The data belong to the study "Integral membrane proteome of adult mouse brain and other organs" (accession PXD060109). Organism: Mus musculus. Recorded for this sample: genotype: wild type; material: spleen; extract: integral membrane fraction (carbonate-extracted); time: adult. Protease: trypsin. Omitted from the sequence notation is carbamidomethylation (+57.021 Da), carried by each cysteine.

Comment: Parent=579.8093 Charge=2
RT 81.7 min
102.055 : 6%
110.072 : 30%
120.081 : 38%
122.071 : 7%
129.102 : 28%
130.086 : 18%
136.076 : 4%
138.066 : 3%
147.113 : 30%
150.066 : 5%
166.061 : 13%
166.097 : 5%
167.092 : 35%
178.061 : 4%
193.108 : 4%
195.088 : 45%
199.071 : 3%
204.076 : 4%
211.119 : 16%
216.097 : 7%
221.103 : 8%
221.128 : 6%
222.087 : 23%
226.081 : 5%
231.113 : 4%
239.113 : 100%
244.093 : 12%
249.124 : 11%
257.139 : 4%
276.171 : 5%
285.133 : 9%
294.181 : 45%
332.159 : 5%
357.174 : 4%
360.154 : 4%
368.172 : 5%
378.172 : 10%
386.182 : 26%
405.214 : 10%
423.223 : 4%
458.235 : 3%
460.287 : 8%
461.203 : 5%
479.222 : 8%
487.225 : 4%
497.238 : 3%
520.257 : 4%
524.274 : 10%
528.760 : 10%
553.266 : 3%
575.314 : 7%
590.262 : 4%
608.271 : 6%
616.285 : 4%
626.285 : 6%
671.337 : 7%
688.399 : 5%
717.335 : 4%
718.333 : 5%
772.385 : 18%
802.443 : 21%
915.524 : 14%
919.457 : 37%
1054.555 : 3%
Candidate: NEINIDTLAR, 0.90
Modifications: none
Precursor mass error: -0.0 ppm
Protein: ER membrane protein complex subunit 1 (Emc1, Q8C7X2)
Location: 522-531
Fragment ions: imm E at 102.055, a2 at 216.097, b2-H2O at 226.081, b2 at 244.093, b3 at 357.174, y4 at 460.287, y5 at 575.314, y6 at 688.399, y7 at 802.443, y8 at 915.524
Probable co-eluting peptide: THFTFTEFK, charge 2, m/z 579.28; its peaks: y1 at 147.113, b2 at 239.113, y2 at 294.181, b3 at 386.182, y3 at 423.223, y4 at 524.274, y5 at 671.337, y6 at 772.385, y7 at 919.457